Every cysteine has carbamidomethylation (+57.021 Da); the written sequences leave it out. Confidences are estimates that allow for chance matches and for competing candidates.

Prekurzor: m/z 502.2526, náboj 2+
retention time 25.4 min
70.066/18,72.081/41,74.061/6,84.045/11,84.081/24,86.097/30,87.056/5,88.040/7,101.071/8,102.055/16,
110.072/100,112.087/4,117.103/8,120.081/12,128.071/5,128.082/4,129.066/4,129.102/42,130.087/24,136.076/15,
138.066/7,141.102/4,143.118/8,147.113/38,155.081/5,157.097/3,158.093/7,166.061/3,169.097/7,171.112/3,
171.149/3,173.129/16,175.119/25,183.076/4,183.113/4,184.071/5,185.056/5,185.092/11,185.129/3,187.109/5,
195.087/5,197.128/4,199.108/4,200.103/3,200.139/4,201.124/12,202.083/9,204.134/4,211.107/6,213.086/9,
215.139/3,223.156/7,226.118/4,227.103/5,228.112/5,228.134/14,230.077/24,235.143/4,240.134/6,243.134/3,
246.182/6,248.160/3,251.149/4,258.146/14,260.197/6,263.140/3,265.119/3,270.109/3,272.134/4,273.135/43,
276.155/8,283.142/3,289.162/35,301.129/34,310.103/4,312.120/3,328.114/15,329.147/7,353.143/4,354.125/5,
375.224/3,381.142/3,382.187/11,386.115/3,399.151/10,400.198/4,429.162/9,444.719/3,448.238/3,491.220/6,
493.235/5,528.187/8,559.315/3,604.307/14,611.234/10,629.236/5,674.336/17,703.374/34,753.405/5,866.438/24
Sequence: HYVLSDGGR [high]
Mass error: +2.3 ppm
Explained intensity: 43%
Bonds covered: 6 of 8
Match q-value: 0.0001
Protein: Low-density lipoprotein receptor-related protein (lrp-1, Q04833)
Residues: 2013-2021
Observed mass: 1002.491 Da
Annotated peaks:
72.08	immonium V
86.10	immonium L/I
88.04	immonium D
110.07	immonium H
112.09	immonium R-NH3
136.08	immonium Y
158.09	y1-NH3
175.12	y1
230.08	int(DGG)
272.13	y3-NH3
273.14	a2
289.16	y3
301.13	b2
382.19	b3-H2O
400.20	b3
491.22	y5
604.31	y6
703.37	y7
866.44	y8

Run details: Species listed for the study: Caenorhabditis elegans and Homo sapiens. Enzyme: trypsin. Acquisition: HCD on Q Exactive HF.